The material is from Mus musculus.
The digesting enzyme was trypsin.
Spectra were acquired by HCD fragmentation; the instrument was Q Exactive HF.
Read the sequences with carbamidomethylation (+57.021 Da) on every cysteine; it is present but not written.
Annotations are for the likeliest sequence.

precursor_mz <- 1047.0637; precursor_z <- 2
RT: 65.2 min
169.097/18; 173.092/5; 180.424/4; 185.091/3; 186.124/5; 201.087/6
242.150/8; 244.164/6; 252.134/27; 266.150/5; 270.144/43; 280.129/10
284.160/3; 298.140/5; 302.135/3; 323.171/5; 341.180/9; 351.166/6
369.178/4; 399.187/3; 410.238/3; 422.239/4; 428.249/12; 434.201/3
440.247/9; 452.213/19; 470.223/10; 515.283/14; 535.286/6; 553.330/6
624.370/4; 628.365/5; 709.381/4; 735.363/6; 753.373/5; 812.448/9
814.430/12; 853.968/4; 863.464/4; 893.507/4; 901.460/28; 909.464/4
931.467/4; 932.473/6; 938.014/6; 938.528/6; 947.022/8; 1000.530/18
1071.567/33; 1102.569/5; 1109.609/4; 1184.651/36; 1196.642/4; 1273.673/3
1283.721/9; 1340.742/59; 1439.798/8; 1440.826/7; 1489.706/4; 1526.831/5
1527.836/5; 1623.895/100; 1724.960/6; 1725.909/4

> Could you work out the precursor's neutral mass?
The expression (m/z − 1.00728) × 2 evaluates to 2092.113 Da.

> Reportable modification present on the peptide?
No modification to report.

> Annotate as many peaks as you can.
169.10 [internal AP] | 173.09 [a2] | 185.09 [internal PS] | 201.09 [b2] | 244.16 [y2] | 266.15 [internal PSV-H2O] | 270.14 [a3] | 280.13 [b3-H2O] | 284.16 [internal PSV] | 298.14 [b3] | 341.18 [a4] | 351.17 [b4-H2O] | 369.18 [b4] | 410.24 [y4-H2O] | 428.25 [y4] | 440.25 [internal PSVGV] | 452.21 [b5-H2O] | 470.22 [b5] | 515.28 [y5] | 553.33 [internal PSVGVI] | 628.37 [y6] | 735.36 [b8-H2O] | 753.37 [b8] | 812.45 [y17^2] | 814.43 [y8] | 853.97 [y18-H2O^2] | 901.46 [y9] | 909.46 [b10] | 938.01 [y20-H2O^2] | 947.02 [y20^2] | 1000.53 [y10] | 1071.57 [y11] | 1184.65 [y12] | 1283.72 [y13] | 1340.74 [y14] | 1439.80 [y15] | 1526.83 [y16] | 1527.84 [y16 M+1] | 1623.90 [y17] | 1724.96 [y18]

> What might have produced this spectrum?
EAPATPSVGVIAVSGEISPSPK (confidence 99%)

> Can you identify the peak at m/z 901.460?
The peak at m/z 901.460 comes from y9, that is, the last 9 residues (SGEISPSPK), charge 1+.